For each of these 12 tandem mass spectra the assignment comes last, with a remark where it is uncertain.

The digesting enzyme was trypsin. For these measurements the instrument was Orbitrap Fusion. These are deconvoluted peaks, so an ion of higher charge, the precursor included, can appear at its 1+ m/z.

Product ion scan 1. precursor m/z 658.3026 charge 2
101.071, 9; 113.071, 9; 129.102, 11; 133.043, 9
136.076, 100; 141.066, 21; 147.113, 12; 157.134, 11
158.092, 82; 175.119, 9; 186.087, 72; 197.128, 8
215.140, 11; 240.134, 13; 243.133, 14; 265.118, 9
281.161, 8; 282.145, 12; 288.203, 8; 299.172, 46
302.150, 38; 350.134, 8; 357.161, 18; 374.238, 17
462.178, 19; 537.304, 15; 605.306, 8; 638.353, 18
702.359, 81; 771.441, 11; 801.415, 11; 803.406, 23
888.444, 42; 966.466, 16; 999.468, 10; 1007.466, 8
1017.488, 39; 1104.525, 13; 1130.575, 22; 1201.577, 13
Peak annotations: y1 175.119, y2 288.203, y5 605.306, y6 702.359, y7 803.406, y8 966.466, b3 350.134, y1-NH3 158.092, immonium Y 136.076
Call: EGYYTPGMELR
Certainty: very high, 99%

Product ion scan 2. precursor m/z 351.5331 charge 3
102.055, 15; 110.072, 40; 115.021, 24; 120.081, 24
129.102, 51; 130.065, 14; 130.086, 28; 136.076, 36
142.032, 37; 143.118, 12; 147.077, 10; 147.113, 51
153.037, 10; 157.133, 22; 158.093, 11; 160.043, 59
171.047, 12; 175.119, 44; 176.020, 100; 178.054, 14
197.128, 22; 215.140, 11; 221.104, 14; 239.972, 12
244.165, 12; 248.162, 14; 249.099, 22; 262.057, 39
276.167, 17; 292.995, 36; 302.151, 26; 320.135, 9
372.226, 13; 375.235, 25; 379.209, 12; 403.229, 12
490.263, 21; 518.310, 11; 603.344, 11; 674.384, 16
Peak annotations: y1 175.119, y2 276.167, y3 375.235, y4 490.263, y5 603.344, y6 674.384, b3 379.209, y1-NH3 158.093, immonium H 110.072
Call: LQHALDVTR
Certainty: very high, 99%

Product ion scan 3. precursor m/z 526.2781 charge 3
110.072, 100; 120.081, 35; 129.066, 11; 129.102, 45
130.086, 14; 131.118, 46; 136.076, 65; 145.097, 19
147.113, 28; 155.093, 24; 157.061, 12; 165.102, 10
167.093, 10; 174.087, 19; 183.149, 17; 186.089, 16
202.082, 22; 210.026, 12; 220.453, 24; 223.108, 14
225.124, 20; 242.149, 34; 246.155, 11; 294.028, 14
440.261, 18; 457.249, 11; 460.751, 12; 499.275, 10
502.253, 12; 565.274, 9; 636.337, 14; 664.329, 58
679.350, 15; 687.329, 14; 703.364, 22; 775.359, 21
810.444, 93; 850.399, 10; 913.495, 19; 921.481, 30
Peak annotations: y1 147.113, y3++ 167.093, y6 703.364, y8 913.495, y8++ 457.249, b6 664.329, b9++ 502.253, y1-H2O 129.102, y1-NH3 130.086, a6 636.337, immonium H 110.072
Call: RNNAAHPIEQIGEK
Certainty: high, 90%

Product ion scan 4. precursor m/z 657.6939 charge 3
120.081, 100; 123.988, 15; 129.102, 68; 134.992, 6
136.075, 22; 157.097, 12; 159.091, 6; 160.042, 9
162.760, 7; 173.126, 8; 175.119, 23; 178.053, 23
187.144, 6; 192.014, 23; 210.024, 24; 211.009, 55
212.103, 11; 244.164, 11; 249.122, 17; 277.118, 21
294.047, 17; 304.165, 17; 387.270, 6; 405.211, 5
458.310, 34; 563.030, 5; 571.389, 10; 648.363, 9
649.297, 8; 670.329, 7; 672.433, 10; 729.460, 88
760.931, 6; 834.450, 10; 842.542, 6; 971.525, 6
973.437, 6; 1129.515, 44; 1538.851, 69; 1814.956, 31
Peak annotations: y1 175.119, y3 387.270, y4 458.310, y5 571.389, y6 672.433, y7 729.460, y8 842.542, y15 1538.851, y16++ 834.450, y17 1814.956, b2 157.097, b3 304.165, b11 1129.515, y13-NH3++ 648.363, y15-H2O++ 760.931, a2 129.102, internal-FE-CO 249.122, internal-FE 277.118, immonium F 120.081
Call: GVFEPERGDAAIGTLALVR
Certainty: very high, 99%

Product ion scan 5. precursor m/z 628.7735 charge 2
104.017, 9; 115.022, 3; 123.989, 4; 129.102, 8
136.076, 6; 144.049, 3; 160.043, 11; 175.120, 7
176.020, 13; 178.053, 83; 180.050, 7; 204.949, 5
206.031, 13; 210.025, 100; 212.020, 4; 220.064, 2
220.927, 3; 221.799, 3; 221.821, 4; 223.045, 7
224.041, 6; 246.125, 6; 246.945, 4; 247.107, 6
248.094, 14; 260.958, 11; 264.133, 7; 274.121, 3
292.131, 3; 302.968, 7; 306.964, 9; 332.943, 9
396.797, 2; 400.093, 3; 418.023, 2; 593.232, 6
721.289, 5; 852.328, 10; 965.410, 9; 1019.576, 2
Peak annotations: y1 175.120, y4 593.232, y5 721.289, y6 852.328, y7 965.410, b2 292.131, b2-H2O 274.121, a2 264.133, immonium Y 136.076
Call: QYIMQC(+57.02)EER
Certainty: high, 90%

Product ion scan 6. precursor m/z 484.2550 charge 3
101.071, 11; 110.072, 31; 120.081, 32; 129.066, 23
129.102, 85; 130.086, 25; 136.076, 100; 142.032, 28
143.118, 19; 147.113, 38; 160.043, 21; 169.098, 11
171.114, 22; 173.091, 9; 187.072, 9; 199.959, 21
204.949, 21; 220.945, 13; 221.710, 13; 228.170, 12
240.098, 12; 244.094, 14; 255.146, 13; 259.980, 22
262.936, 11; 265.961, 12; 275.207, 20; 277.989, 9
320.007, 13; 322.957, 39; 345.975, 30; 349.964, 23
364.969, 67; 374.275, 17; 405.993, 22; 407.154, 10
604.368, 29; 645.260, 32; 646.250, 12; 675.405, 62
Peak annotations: y1 147.113, y2 275.207, y3 374.275, y5 604.368, y6 675.405, y1-H2O 129.102, y1-NH3 130.086, b2-NH3 240.098, b6-H2O 645.260, b6-NH3 646.250, a1 101.071, internal-GEG 244.094, internal-YGEG 407.154, immonium Y 136.076
Call: QQYGEGIATEVKK
Certainty: high, 90%

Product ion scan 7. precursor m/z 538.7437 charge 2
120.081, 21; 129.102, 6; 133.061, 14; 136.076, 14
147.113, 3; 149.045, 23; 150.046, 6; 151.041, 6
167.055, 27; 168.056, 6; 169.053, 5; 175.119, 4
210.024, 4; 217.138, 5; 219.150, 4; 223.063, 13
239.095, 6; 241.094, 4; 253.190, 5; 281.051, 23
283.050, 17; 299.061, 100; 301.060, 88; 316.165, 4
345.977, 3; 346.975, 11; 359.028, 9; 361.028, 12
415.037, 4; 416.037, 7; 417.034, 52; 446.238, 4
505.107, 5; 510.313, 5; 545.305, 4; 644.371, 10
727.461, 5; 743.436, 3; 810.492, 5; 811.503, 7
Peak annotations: y1 175.119, immonium F 120.081, immonium Y 136.076
Call: YGQGSDFFR
Certainty: low, 60%

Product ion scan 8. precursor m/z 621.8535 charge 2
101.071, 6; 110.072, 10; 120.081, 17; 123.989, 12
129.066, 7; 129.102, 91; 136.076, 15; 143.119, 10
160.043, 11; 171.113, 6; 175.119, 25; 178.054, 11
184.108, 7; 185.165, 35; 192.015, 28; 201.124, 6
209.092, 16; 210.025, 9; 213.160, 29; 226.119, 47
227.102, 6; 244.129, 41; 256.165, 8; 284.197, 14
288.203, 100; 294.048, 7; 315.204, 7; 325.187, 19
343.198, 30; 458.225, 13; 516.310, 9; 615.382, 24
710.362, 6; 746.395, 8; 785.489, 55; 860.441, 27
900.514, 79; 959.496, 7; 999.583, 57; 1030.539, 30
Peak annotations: y1 175.119, y2 288.203, y4 516.310, y5 615.382, y7 785.489, y8 900.514, y9 999.583, b2 244.129, b3 343.198, b4 458.225, b2-H2O 226.119, b2-NH3 227.102, b3-H2O 325.187, a3 315.204, internal-GI-CO 143.119, internal-GI 171.113, internal-IV-CO 185.165, internal-IV 213.160
Call: DKVDGIVLDLR
Certainty: very high, 99%

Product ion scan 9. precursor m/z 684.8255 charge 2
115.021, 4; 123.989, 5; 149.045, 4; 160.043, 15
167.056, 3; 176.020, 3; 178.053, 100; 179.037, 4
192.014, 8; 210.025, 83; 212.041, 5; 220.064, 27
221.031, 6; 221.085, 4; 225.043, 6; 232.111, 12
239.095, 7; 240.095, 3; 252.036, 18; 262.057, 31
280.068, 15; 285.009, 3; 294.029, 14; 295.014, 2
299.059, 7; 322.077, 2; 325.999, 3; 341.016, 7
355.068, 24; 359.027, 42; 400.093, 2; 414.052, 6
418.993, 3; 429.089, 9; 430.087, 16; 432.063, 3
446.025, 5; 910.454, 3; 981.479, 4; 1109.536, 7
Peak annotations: y7 910.454, y8 981.479, y9 1109.536, a2 232.111
Call: C(+57.02)VQAC(+57.02)IEIGYR
Certainty: high, 90%

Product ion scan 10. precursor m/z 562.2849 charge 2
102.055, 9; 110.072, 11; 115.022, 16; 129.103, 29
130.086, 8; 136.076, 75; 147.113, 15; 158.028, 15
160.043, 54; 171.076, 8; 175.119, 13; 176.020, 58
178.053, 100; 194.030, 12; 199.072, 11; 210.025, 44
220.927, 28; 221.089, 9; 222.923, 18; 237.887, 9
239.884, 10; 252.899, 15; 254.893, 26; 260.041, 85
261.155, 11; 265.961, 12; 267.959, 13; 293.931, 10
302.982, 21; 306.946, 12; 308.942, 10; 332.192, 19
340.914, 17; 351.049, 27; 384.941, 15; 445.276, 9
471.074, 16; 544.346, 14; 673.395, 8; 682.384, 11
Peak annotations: y1 147.113, y2 261.155, y3 332.192, y4 445.276, y5 544.346, y6 673.395, y1-H2O 129.103, y1-NH3 130.086, b2-H2O 199.072, a1 102.055, immonium Y 136.076
Call: ESAYEVLANK
Certainty: very high, 99%

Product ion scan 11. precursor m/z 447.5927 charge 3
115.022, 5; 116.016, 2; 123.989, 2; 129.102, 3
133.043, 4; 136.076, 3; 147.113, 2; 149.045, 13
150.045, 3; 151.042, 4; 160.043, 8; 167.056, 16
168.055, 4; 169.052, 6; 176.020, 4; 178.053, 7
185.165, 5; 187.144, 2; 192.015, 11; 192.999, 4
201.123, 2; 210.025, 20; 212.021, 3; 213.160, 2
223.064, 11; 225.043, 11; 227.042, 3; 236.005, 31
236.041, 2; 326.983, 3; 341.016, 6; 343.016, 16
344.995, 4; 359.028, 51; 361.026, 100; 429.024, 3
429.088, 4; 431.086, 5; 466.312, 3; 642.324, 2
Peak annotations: y1 147.113, b4 466.312, y1-H2O 129.102
Call: RPLVVSGNSLGNK
Certainty: low, 60%

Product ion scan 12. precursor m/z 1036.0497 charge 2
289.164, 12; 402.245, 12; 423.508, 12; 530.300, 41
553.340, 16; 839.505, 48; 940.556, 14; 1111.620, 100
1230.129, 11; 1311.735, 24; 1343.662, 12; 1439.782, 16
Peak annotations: y2 289.164, y3 402.245, y4 530.300, y7 839.505, y8 940.556, y10 1111.620, y12 1311.735, y13 1439.782
Call: IFADNAQSIGNTPLVQINR
Certainty: high, 90%